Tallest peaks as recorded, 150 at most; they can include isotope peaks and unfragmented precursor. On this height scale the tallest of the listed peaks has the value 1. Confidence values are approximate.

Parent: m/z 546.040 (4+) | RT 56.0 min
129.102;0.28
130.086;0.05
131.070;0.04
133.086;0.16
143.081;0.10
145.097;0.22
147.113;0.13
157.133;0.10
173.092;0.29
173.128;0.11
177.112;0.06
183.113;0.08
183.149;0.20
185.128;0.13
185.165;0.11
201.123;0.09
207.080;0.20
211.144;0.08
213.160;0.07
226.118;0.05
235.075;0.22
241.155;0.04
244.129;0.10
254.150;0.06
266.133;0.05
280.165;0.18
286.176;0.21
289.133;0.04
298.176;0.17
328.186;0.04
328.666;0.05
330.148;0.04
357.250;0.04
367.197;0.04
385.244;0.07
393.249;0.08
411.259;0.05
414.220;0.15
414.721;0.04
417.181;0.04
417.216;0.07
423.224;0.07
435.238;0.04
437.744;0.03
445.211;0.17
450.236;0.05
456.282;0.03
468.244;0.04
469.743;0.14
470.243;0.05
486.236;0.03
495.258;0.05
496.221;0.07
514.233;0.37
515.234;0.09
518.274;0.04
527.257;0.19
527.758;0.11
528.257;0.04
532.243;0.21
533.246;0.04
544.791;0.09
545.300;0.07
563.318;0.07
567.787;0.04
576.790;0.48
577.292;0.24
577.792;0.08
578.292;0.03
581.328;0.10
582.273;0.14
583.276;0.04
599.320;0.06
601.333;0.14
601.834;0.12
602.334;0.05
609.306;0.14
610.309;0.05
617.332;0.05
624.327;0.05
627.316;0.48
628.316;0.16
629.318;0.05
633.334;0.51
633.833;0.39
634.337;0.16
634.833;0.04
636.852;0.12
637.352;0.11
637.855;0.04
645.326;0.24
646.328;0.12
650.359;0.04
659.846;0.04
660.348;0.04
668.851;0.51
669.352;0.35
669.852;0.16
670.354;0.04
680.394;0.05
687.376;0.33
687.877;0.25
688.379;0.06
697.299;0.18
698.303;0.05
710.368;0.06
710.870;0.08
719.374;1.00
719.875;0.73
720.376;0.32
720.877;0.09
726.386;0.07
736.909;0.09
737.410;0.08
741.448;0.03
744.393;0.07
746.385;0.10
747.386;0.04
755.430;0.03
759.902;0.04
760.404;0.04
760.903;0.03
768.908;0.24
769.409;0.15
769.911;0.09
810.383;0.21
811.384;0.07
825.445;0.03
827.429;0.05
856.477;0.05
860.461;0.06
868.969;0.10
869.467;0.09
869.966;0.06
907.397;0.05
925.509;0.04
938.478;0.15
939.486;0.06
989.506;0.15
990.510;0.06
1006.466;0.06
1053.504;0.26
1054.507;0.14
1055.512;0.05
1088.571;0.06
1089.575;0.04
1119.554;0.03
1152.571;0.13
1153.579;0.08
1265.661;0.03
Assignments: y1+ (147.113); y3+ (435.238); y4+ (582.273); y5+ (697.299); y6+ (810.383); y7+ (938.478); y7++ (469.743); y8+ (1053.504); y8++ (527.257); y9+ (1152.571); y9++ (576.790); y10+ (1265.661); y10++ (633.334); y11++ (668.851); y12++ (719.374); y13++ (768.908); y14++ (825.445); y15++ (868.969); y16++ (925.509); b2+ (235.075); b4+ (445.211); b5+ (532.243); b6+ (645.326); b7+ (744.393); y1-H2O+ (129.102); y1-NH3+ (130.086); y4-CH4SO+ (518.274); y6-CH4SO+ (746.385); y7-CH4SO++ (437.744); y8-CH4SO+ (989.506); y8-CH4SO++ (495.258); y9-CH4SO+ (1088.571); y9-CH4SO++ (544.791); y9-H2O++ (567.787); y10-CH4SO++ (601.333); y10-H2O++ (624.327); y11-CH4SO++ (636.852); y11-H2O++ (659.846); y12-CH4SO++ (687.376); y12-H2O++ (710.368); y13-CH4SO++ (736.909); y13-H2O++ (759.902); y15-NH3++ (860.461); b5-CH4SO+ (468.244); b5-H2O+ (514.233); b6-CH4SO+ (581.328); b6-H2O+ (627.316); b7-CH4SO+ (680.394); b7-H2O+ (726.386); b8-H2O+ (827.429); a2+ (207.080); a4+ (417.216); a6+ (617.332); TA-CO internal (145.097); AL-CO internal (157.133); TA internal (173.092); LS-CO internal (173.128); LS-H2O internal (183.113); PL-CO internal (183.149); AL internal (185.128); IV-CO internal (185.165); LS internal (201.123); PL internal (211.144); IV internal (213.160); DK internal (244.129); SPL-H2O internal (280.165); TAL internal (286.176); C[+57.0215]K internal (289.133); SPL internal (298.176); LVD internal (328.186); IVTA internal (385.244); PLSI internal (411.259); LVDK internal (456.282); y7++ isotope (470.243); b5-H2O+ isotope (515.234); y8++ isotope (527.758); y8++ 2nd isotope (528.257); b5+ isotope (533.246); y9++ isotope (577.292); y9++ 2nd isotope (577.792); y9++ 3rd isotope (578.292); y4+ isotope (583.276); y10-CH4SO++ isotope (601.834); y10-CH4SO++ 2nd isotope (602.334); b6-H2O+ isotope (628.316); b6-H2O+ 2nd isotope (629.318); y10++ isotope (633.833); y10++ 2nd isotope (634.337); y11-CH4SO++ isotope (637.352); y11-CH4SO++ 2nd isotope (637.855); b6+ isotope (646.328); y11-H2O++ isotope (660.348); y11++ isotope (669.352); y11++ 2nd isotope (669.852); y11++ 3rd isotope (670.354); y12-CH4SO++ isotope (687.877); y12-CH4SO++ 2nd isotope (688.379); y5+ isotope (698.303); y12-H2O++ isotope (710.870); y12++ isotope (719.875); y12++ 2nd isotope (720.376); y12++ 3rd isotope (720.877); y13-CH4SO++ isotope (737.410); y6-CH4SO+ isotope (747.386); y13-H2O++ isotope (760.404); y13-H2O++ 2nd isotope (760.903); y13++ isotope (769.409); y13++ 2nd isotope (769.911); y6+ isotope (811.384); y15++ isotope (869.467); y15++ 2nd isotope (869.966); y7+ isotope (939.486); y8-CH4SO+ isotope (990.510); y8+ isotope (1054.507); y8+ 2nd isotope (1055.512); y9-CH4SO+ isotope (1089.575); y9+ isotope (1153.579)
Likeliest peptide: M[+15.9949]SPLSIVTALVDKIDM[+15.9949]C[+57.0215]KK
Certainty: secure
Molecular formula: C93H165N23O30S3; Explained intensity: 89%; Protein's organism: Homo sapiens

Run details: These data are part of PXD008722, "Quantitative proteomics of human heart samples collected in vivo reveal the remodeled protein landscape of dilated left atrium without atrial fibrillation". Organism: Homo sapiens. Sample conditions: material: right atrium biopsy; clinical group: mitral valve regurgitation; fraction: 7. Protease: trypsin. Acquired on Q Exactive with HCD.